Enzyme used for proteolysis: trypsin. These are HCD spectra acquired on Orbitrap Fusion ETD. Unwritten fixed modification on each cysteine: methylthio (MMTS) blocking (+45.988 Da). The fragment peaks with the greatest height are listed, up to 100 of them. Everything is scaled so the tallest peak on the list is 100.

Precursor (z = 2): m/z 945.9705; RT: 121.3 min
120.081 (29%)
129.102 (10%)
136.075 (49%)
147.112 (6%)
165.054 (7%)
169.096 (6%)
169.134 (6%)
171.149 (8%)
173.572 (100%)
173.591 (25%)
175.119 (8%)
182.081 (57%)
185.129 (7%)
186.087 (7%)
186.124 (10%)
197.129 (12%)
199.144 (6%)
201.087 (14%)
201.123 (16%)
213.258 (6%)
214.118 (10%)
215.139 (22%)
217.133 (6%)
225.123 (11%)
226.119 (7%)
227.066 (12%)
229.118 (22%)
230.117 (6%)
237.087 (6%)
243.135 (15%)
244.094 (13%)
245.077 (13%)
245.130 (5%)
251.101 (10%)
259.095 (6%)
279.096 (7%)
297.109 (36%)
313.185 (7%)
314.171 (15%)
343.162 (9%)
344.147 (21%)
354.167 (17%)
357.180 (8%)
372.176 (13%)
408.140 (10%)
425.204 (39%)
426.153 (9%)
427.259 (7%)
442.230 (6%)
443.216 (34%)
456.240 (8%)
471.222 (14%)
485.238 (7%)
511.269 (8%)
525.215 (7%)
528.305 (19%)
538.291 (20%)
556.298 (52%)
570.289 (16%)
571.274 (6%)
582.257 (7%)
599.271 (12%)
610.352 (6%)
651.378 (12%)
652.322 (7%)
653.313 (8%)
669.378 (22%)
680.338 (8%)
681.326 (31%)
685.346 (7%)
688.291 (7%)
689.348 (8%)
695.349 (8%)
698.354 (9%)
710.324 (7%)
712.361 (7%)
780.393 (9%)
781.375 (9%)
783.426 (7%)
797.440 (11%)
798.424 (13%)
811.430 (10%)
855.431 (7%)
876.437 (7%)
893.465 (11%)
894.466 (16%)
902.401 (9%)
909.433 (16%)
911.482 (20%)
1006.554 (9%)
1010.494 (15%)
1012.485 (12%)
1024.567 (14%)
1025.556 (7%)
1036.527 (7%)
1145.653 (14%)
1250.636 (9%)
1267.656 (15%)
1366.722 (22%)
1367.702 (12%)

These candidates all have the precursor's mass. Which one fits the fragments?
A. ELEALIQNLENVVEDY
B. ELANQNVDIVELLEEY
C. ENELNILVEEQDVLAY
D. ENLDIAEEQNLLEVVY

A - ELEALIQNLENVVEDY. Matches among the b and y ions: 14 for A, 3 for B, 2 for C and 3 for D.

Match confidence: very high
Ions assigned:
136.075 → immonium Y
171.149 → internal VV-CO
182.081 → y1
185.129 → internal AL
186.124 → internal NV-CO
199.144 → internal VV
201.087 → internal EA
201.123 → internal VE-CO
214.118 → internal NV
215.139 → a2
225.123 → b2-H2O
227.066 → internal ED-H2O
229.118 → internal VE
243.135 → b2
244.094 → internal EN
245.077 → internal ED
279.096 → y2-H2O
297.109 → y2
313.185 → internal NVV
314.171 → internal LEA
343.162 → internal ENV
344.147 → internal VED
354.167 → b3-H2O
357.180 → internal NLE
372.176 → b3
408.140 → y3-H2O
425.204 → b4-H2O
426.153 → y3
442.230 → internal ENVV
443.216 → b4
471.222 → internal NLEN
485.238 → internal QNLE
525.215 → y4
528.305 → a5
538.291 → b5-H2O
556.298 → b5
651.378 → b6-H2O
669.378 → b6
797.440 → b7
893.465 → b8-H2O
894.466 → b8-NH3
911.482 → b8
1006.554 → b9-H2O
1024.567 → b9
1250.636 → b11-NH3
1267.656 → b11
1366.722 → b12